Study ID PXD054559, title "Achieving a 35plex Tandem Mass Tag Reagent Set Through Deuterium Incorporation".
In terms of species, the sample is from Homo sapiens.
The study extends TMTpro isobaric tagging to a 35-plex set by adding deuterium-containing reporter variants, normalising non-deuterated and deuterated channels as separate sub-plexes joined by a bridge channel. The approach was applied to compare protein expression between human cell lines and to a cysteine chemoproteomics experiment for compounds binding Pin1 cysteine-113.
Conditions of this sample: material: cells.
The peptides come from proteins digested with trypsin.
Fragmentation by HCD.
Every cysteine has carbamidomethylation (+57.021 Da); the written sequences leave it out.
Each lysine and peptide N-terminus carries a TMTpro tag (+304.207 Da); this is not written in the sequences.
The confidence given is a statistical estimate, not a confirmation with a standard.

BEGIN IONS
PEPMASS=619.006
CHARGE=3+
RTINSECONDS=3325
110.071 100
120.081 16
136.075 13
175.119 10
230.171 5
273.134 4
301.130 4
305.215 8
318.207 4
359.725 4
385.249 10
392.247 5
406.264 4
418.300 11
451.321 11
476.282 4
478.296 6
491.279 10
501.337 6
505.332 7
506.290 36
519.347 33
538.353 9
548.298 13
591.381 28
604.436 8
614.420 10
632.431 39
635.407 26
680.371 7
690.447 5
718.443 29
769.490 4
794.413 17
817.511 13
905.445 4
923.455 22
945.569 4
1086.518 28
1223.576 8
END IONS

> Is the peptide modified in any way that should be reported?
The answer is no.

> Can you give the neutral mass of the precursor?
Using (m/z − 1.00728) × 3, the mass is 1853.996 Da.

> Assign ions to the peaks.
175.119  y(1) +R
476.282  y(4) +TIS
680.371  y(6) +GF
794.413  y(7) +N
923.455  y(8) +E
1086.518  y(9) +Y
1223.576  y(10) +H
418.300  b(1) +L
519.347  b(2) +T
632.431  b(3) +I
769.490  b(4) +H
385.249  b(4)++
905.445  y(8)-H2O
501.337  b(2)-H2O
614.420  b(3)-H2O
604.436  a(3)
273.134  int HY-CO
301.130  int HY
110.071  imm(H)
120.081  imm(F)
136.075  imm(Y)
305.215  whole tag

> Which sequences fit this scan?
LTIHYENGFTISR - very high, 99%
Probably co-isolated: TVNVVQFEPSK (3+, m/z 619.36): y(1) 451.321, b(2) 505.332, y(2) 538.353, y(3) 635.407, b(4) 718.443, b(5) 817.511, b(6) 945.569